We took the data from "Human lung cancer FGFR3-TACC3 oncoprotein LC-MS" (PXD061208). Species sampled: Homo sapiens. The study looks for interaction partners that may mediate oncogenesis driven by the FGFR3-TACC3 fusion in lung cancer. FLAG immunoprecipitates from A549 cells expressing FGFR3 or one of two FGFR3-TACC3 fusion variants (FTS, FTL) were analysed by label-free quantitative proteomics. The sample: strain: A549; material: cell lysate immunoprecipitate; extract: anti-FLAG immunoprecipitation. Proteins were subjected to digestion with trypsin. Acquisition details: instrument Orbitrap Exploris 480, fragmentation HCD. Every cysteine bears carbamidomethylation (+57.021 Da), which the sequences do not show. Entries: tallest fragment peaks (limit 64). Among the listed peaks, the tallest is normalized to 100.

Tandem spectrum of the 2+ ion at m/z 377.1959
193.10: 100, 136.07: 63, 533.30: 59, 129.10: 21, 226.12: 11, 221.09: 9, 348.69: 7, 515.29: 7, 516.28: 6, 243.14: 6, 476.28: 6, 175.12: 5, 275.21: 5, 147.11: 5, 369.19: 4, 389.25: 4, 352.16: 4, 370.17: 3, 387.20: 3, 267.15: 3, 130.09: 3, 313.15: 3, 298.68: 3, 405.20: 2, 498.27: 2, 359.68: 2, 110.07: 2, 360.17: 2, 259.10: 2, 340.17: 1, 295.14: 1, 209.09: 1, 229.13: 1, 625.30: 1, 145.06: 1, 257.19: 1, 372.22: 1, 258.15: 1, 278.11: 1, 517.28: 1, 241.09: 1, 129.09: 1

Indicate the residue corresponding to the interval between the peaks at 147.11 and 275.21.
It works out to 128.10, which fits lysine (K) (residue mass 128.09).

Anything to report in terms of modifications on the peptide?
No, nothing to report.

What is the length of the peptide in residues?
It has 7 residues.

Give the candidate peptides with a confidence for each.
GYGSNKK, probability 0.99

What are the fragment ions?
193.10 (a2), 136.07 (imm Y), 533.30 (y5), 129.10 (y1-18), 221.09 (b2), 348.69 (y6^2), 515.29 (y5-18), 516.28 (y5-17), 243.14 (int NK), 476.28 (y4), 275.21 (y2), 147.11 (y1), 389.25 (y3), 387.20 (int GSNK), 267.15 (y5^2), 130.09 (y1-17), 259.10 (int GSN), 340.17 (y6-17^2), 295.14 (b6-18^2), 145.06 (int GS), 257.19 (y2-18), 372.22 (y3-17), 258.15 (y5-18^2), 278.11 (b3), 241.09 (int GSN-18)